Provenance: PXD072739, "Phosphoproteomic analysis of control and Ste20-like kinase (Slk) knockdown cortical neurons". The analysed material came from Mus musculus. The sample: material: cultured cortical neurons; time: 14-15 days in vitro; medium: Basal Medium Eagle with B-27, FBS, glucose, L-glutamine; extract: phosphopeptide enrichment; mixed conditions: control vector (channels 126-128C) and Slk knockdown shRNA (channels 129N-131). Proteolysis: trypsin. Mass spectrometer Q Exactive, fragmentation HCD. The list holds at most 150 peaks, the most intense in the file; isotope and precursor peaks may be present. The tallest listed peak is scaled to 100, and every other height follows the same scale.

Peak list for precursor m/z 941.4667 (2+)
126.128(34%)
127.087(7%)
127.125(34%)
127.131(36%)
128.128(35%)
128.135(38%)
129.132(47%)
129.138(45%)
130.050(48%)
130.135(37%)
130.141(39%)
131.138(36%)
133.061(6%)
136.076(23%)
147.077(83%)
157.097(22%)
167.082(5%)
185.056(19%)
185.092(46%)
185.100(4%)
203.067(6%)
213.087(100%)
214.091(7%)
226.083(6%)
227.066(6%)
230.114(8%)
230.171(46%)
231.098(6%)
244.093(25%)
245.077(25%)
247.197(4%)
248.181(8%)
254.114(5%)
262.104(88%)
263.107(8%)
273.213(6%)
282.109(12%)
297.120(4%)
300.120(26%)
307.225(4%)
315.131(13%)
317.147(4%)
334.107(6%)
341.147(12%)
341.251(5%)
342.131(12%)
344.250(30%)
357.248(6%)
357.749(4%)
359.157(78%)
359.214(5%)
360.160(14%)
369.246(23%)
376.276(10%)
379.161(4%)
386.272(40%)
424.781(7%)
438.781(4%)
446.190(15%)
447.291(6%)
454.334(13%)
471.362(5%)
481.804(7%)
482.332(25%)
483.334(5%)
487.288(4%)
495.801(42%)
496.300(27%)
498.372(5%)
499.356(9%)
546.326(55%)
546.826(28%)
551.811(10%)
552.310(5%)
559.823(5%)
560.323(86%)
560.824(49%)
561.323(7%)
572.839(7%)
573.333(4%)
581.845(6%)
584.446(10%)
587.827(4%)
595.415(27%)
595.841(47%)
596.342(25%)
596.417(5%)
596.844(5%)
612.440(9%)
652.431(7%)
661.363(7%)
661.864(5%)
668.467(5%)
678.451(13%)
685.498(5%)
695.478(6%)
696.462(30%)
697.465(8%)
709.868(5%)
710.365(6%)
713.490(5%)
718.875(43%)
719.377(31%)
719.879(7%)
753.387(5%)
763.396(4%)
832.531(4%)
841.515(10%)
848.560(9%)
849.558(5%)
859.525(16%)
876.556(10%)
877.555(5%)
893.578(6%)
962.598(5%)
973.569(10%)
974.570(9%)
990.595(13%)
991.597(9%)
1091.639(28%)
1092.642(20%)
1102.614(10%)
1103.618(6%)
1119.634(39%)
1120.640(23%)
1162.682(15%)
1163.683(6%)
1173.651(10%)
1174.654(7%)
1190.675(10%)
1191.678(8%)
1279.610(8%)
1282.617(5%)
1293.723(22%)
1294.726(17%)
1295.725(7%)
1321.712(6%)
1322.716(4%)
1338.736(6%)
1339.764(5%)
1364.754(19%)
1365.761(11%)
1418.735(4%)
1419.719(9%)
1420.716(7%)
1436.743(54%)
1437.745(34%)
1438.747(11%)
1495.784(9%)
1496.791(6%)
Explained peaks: 147.077 [y1 +Q], 262.104 [y2 +D], 359.157 [y3 +P], 446.190 [y4 +S], 386.272 [b1 +[+229.1629]-R], 499.356 [b2 +I], 612.440 [b3 +I], 713.490 [b4 +T], 876.556 [b5 +Y], 990.595 [b6 +N], 1119.634 [b7 +E], 560.323 [b7^2+], 1190.675 [b8 +A], 595.841 [b8^2+], 1321.712 [b9 +M], 661.363 [b9^2+], 1436.743 [b10 +D], 718.875 [b10^2+], 244.093 [y2-H2O], 245.077 [y2-NH3], 341.147 [y3-H2O], 342.131 [y3-NH3], 482.332 [b2-NH3], 595.415 [b3-NH3], 695.478 [b4-H2O], 696.462 [b4-NH3], 859.525 [b5-NH3], 973.569 [b6-NH3], 1102.614 [b7-NH3], 551.811 [b7-NH3^2+], 1173.651 [b8-NH3], 1418.735 [b10-H2O], 1419.719 [b10-NH3], 709.868 [b10-H2O^2+], 710.365 [b10-NH3^2+], 753.387 [b11-H2O^2+], 471.362 [a2], 584.446 [a3], 685.498 [a4], 848.560 [a5], 962.598 [a6], 1091.639 [a7], 1162.682 [a8], 1293.723 [a9], 157.097 [internal-SP-CO], 167.082 [internal-SP-H2O], 185.056 [internal-DS-H2O], 185.092 [internal-SP], 203.067 [internal-DS], 213.087 [internal-PD], 282.109 [internal-DSP-H2O], 297.120 [internal-NEA-H2O], 300.120 [internal-DSP], 315.131 [internal-NEA], 334.107 [internal-MDS], 379.161 [internal-TYN], 136.076 [Imm-Y], 230.171 [whole tag], 126.128 [tag reporter], 127.125 [tag reporter], 127.131 [tag reporter], 128.128 [tag reporter], 128.135 [tag reporter], 129.132 [tag reporter], 129.138 [tag reporter], 130.135 [tag reporter], 130.141 [tag reporter], 131.138 [tag reporter], 214.091 [internal-PD 13C], 263.107 [y2 13C], 360.160 [y3 13C], 483.334 [b2-NH3 13C], 552.310 [b7-NH3^2+ 13C], 560.824 [b7^2+ 13C], 561.323 [b7^2+ 13C2], 596.342 [b8^2+ 13C], 596.417 [b3-NH3 13C], 596.844 [b8^2+ 13C2], 661.864 [b9^2+ 13C], 697.465 [b4-NH3 13C], 719.377 [b10^2+ 13C], 719.879 [b10^2+ 13C2], 849.558 [a5 13C], 877.555 [b5 13C], 974.570 [b6-NH3 13C], 991.597 [b6 13C], 1092.642 [a7 13C], 1103.618 [b7-NH3 13C], 1120.640 [b7 13C], 1163.683 [a8 13C], 1174.654 [b8-NH3 13C], 1191.678 [b8 13C], 1294.726 [a9 13C], 1295.725 [a9 13C2], 1322.716 [b9 13C], 1420.716 [b10-NH3 13C], 1437.745 [b10 13C], 1438.747 [b10 13C2]
First choice: [+229.1629]-RIITYNEAMDSPDQ
Probability: 99%
Modifications: a TMT 6/10/11-plex tag on the N-terminus
Formula: C77[13C]4H129N20[15N]O28S
Monoisotopic mass: 1880.9141 Da
Precursor mass error: +2.5 ppm
Explained intensity: 79%
Bond coverage: 13 of 13
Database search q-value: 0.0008
Measured neutral mass: 1880.919 Da